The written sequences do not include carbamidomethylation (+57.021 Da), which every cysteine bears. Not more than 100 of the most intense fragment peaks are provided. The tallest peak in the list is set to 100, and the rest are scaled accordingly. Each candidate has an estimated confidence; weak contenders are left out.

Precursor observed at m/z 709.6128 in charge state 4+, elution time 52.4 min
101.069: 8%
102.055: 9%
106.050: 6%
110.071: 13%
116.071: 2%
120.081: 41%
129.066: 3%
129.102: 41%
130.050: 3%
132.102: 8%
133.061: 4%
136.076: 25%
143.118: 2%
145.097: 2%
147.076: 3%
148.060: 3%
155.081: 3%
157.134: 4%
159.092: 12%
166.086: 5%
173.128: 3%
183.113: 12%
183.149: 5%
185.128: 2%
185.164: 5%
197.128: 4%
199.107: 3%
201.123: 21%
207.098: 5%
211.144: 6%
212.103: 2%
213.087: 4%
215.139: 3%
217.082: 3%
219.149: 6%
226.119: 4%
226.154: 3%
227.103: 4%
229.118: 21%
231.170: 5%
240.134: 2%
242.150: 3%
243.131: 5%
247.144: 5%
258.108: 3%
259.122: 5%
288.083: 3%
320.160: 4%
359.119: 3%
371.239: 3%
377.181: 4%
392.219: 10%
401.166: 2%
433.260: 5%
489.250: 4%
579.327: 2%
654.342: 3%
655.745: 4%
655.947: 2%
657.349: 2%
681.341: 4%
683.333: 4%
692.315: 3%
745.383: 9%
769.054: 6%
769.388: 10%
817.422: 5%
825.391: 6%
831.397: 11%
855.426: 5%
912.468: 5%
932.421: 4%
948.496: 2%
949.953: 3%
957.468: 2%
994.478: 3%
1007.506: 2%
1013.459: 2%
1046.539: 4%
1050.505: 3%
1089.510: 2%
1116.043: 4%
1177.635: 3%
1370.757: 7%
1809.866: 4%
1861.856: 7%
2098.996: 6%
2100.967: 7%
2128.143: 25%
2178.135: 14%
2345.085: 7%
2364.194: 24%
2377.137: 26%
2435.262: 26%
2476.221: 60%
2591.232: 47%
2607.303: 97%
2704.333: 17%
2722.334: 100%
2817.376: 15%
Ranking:
1) LDGDAWTNRWVESKHKSDFGKFVL | 0.90
Mods: none; Error: +2.8 ppm; Share of listed intensity explained: 42%; Bond coverage: 7 of 23; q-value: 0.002; From protein: Calreticulin (Calr, P14211); Position in protein: 28-51; Observed mass: 2834.422 Da; Order not fixed by the main ion series: G3-D4, A5-W6, T7-K14, H15-F22
Fragment assignments:
132.102	y1
231.170	y2
1177.635	y10
2178.135	y18
2435.262	y20
2607.303	y22
2722.334	y23
681.341	y23⁴⁺
229.118	b2
401.166	b4
2704.333	b23
201.123	a2
217.082	ES internal
219.149	FV-CO internal
247.144	FV internal
288.083	DGD internal
359.119	DGDA internal
102.055	Imm-E
110.071	Imm-H
120.081	Imm-F
159.092	Imm-W

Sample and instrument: Organism of origin: Mus musculus. Recorded for this sample: extract: 80% acetonitrile supernatant, HLB solid phase extraction, reduced and alkylated peptides. No protease was added before measurement. Acquisition was done on Q Exactive.